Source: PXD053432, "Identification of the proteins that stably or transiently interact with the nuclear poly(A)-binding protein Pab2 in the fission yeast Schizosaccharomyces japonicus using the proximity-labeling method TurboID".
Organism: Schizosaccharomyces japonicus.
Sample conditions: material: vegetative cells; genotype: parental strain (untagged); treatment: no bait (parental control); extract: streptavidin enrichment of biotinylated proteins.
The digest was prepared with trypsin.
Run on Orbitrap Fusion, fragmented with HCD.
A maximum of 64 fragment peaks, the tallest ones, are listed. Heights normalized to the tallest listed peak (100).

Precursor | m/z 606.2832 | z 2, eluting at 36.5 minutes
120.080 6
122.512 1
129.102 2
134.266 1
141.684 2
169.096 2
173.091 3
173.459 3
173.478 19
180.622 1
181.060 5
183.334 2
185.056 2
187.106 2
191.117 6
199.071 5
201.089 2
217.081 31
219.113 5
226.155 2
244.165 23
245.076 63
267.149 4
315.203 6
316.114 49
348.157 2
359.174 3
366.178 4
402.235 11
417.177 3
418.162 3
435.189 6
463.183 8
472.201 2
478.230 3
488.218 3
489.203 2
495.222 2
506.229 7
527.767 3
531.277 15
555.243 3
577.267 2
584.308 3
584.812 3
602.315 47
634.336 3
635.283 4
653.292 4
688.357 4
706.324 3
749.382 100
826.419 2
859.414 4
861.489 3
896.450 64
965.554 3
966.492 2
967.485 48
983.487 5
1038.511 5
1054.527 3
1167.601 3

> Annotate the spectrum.
244.165 is y2, 315.203 is y3, 402.235 is y4, 531.277 is y5, 602.315 is y6, 749.382 is y7, 896.450 is y8, 967.485 is y9, 245.076 is b2, 316.114 is b3, 463.183 is b4, 129.102 is y1-H2O, 226.155 is y2-H2O, 584.308 is y6-H2O, 217.081 is a2, 435.189 is a4, 169.096 is internal-AP, 173.091 is internal-EA-CO, 191.117 is internal-AF-CO, 201.089 is internal-EA, 219.113 is internal-AF, 348.157 is internal-EAF, 366.178 is internal-AFF, 495.222 is internal-EAFF, 120.080 is imm. F

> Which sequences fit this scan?
DEAFFAESAPK
How sure: high, 99%